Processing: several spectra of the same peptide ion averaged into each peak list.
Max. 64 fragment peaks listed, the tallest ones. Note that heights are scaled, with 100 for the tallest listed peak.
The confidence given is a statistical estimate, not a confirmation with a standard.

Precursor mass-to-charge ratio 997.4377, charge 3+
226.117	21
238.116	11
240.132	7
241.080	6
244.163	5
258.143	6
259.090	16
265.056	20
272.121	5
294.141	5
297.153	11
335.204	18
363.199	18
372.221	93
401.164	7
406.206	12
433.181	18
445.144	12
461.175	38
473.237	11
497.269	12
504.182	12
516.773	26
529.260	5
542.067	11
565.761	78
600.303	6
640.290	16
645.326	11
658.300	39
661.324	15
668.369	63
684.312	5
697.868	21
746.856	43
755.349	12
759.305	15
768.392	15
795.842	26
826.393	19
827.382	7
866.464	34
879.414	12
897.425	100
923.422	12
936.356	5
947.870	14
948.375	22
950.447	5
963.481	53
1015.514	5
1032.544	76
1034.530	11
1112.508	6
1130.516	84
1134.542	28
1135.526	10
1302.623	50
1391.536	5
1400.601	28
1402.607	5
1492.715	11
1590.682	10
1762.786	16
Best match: AAEEKEPAAPAS(+79.97)PAPS(+79.97)PVPS(+79.97)PTPAQPQK (85%); else something unlisted (15%)
Modifications: phosphorylation on S12, phosphorylation on S16 and phosphorylation on S20 | Formula: C121H195N32O50P3 | Share of listed intensity explained: 74% | Cleavages seen: 12 of 27 | Species: Mus musculus | Residues whose order the peaks leave open: A1-E3, P10-A14, P15-V18, P19-S20, P21-T22, P23-Q25, P26-K28
Identified fragments: {"QP internal": 226.117, "PAA internal": 240.132, "EE-H2O internal": 241.080, "y2-NH3+": 258.143, "EE internal": 259.090, "S(+79.97)P internal": 265.056, "b3+": 272.121, "PAQ internal": 297.153, "y3+": 372.221, "b4+": 401.164, "PS(+79.97)PV internal": 461.175, "PAS(+79.97)PA internal": 504.182, "y10-H3PO4++": 516.773, "b5+": 529.260, "y10++": 565.761, "b6-H2O+": 640.290, "b6+": 658.300, "y6+": 668.369, "y14-H3PO4++": 746.856, "b7+": 755.349, "y14++": 795.842, "b8+": 826.393, "y8+": 866.464, "b9-H2O+": 879.414, "b9+": 897.425, "y10-H3PO4+": 1032.544, "y10-H2O+": 1112.508, "y10+": 1130.516, "b12-H3PO4+": 1134.542, "b12-H3PO4+ M+1": 1135.526, "b14-H3PO4+": 1302.623, "b14+": 1400.601, "y14-H3PO4+": 1492.715, "y14+": 1590.682, "b18-H3PO4+": 1762.786}

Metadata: organism=Mus musculus. The technique used to fragment the peptides was HCD.